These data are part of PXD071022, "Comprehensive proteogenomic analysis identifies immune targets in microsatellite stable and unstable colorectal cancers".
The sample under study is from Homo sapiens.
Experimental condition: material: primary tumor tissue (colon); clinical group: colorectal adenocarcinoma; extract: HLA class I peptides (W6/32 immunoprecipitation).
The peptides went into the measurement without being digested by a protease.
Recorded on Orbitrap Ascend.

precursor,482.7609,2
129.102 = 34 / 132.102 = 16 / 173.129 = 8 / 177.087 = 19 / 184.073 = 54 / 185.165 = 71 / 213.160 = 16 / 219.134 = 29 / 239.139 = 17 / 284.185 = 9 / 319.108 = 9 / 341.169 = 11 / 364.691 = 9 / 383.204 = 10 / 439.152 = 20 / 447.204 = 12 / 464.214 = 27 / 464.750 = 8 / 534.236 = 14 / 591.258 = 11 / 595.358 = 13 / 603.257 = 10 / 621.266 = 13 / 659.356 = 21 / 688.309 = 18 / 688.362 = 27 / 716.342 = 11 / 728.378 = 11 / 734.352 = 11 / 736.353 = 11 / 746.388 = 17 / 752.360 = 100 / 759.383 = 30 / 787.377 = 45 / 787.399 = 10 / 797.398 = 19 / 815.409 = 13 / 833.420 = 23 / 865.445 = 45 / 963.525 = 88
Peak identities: [(132.102, "y1"), (219.134, "y2"), (752.360, "y8"), (865.445, "y9"), (213.160, "b2"), (659.356, "b7"), (746.388, "b8"), (833.420, "b9"), (688.362, "y8-CH4SO"), (734.352, "y8-H2O"), (595.358, "b7-CH4SO"), (728.378, "b8-H2O"), (364.691, "b8-H2O++"), (815.409, "b9-H2O"), (185.165, "a2"), (319.108, "internal-GGGM(+15.99)")]
Assignment: VLKGGGM(+15.99)SSL - 0.99
PTMs: oxidation on M7 | Elemental formula: C40H73N11O14S | Theoretical neutral mass: 963.5059 Da | Precursor mass error: +1.4 ppm | Intensity explained: 46% | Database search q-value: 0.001 | Taxon: Homo sapiens | Precursor neutral mass: 963.507 Da | Stretches of unproven order: K3-M7